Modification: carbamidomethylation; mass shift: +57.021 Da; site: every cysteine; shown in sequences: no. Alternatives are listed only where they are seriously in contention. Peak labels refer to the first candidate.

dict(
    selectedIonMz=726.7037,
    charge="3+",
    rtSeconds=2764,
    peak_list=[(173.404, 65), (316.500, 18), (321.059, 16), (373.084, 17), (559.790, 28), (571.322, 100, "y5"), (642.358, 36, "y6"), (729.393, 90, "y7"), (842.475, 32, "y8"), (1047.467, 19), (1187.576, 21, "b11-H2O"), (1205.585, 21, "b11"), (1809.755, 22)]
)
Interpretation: MVITATQMLESMISAPTPTR
Confidence: probable
Molecular formula: C92H160N24O30S3; Calculated monoisotopic mass: 2177.0894 Da; Precursor mass error: -0.1 ppm; Share of listed intensity explained: 62%; Bond coverage: 5 of 19; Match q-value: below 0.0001; Organism: Ferrimicrobium acidiphilum; Neutral mass: 2177.089 Da; Residues the ladder does not order: M1-S11, P16-R20

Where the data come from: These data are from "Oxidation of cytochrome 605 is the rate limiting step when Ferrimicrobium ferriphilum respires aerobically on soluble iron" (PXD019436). The sample derives from Ferrimicrobium acidiphilum DSM 19497. Sample conditions: strain: DSM 19497; material: cells. The sample was digested using trypsin. Tandem mass spectra were obtained on Orbitrap Fusion by means of HCD fragmentation.